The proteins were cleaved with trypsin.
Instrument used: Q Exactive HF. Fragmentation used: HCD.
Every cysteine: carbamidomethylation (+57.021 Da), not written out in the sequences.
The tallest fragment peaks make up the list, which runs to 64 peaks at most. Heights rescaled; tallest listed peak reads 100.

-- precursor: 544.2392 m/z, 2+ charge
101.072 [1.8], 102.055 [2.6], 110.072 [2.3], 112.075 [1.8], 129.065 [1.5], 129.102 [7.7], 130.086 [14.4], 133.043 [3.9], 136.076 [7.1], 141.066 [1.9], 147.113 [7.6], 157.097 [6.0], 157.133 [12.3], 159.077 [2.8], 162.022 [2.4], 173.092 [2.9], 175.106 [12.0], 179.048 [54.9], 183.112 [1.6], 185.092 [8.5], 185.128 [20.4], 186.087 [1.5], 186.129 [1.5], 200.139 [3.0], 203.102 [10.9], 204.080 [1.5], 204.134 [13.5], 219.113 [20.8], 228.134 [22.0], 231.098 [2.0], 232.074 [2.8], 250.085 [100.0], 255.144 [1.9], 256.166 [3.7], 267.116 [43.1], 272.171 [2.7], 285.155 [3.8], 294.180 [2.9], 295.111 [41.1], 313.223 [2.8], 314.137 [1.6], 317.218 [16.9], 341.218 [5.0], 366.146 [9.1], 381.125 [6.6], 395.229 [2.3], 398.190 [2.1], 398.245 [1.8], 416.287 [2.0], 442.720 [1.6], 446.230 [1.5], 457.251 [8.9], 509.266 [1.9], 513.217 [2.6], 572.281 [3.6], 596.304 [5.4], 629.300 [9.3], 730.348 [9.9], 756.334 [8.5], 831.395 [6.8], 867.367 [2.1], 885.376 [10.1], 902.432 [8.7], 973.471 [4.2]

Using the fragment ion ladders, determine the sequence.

The precursor sits at m/z 544.2392 with charge 2+, so the neutral mass is 1086.464 Da.

Reading the y ions from the C-terminus, with water plus a proton (19.018) as the start:
y1 147.113: +128.095 = K
y2 294.180: +147.067 = F
y3 395.229: +101.049 = T
y4 509.266: +114.037 = N
y5 596.304: +87.038 = S
y6 756.334: +160.030 = C(+57.02)
y7 885.376: +129.042 = E
From the final y ion to the full peptide (MH+): 202.10 = a mass that would fit A + M, or T + T

Partial sequence: [gap 202.10]ECSNTFK.

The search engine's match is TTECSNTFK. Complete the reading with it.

The gap of 202.10 is TT, calculated 202.095.
Calculated mass 1086.465 Da; observed 1086.464 Da.

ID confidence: very high, 99%
Fragment matches: 102.055 imm. E | 129.102 y1-H2O | 130.086 y1-NH3 | 133.043 imm. C(cam) | 147.113 y1 | 175.106 a2 | 185.092 b2-H2O | 203.102 b2 | 294.180 y2 | 314.137 b3-H2O | 395.229 y3 | 509.266 y4 | 596.304 y5 | 756.334 y6 | 867.367 y7-H2O | 885.376 y7